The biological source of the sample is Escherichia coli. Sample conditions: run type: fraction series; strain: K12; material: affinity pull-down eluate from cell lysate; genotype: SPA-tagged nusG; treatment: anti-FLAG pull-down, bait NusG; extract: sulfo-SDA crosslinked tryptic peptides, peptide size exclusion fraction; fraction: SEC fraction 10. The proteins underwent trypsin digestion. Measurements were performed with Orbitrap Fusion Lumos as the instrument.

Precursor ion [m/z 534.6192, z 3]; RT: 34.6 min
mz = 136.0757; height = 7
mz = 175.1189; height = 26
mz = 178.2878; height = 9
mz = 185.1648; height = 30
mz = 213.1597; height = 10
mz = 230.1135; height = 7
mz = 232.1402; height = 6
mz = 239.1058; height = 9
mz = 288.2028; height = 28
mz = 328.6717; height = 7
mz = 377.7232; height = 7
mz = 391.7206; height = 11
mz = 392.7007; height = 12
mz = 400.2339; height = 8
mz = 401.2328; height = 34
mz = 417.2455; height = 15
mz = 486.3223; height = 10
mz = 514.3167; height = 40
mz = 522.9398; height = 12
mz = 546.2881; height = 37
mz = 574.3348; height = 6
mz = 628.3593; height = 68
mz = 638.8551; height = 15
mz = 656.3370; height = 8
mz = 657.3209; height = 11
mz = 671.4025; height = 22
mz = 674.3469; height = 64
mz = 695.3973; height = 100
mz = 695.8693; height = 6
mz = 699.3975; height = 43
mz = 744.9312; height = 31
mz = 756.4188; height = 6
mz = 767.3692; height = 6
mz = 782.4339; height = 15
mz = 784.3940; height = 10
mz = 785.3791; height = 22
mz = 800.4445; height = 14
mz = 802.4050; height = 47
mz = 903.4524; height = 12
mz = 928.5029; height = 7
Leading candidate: RMLINATQQEELR (99%)
Theoretical neutral mass: 1600.8355 Da
Error: +0.2 ppm
Cleavages seen: 10 of 12
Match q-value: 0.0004
Species: Escherichia coli
Precursor neutral mass: 1600.836 Da
Residues whose order the peaks leave open: R1-L3
Fragment assignments:
y1: 175.12
int TQ: 230.11
y2: 288.20
y5-H2O++: 328.67
b7-H2O++: 391.72
y6-H2O++: 392.70
b3: 401.23
y3: 417.25
a4: 486.32
b4: 514.32
y4: 546.29
b5: 628.36
y5-H2O: 656.34
y5-NH3: 657.32
a6: 671.40
y5: 674.35
b6: 699.40
b7-H2O: 782.43
y6-H2O: 784.39
y6-NH3: 785.38
b7: 800.44
y6: 802.41
y7: 903.45
b8: 928.50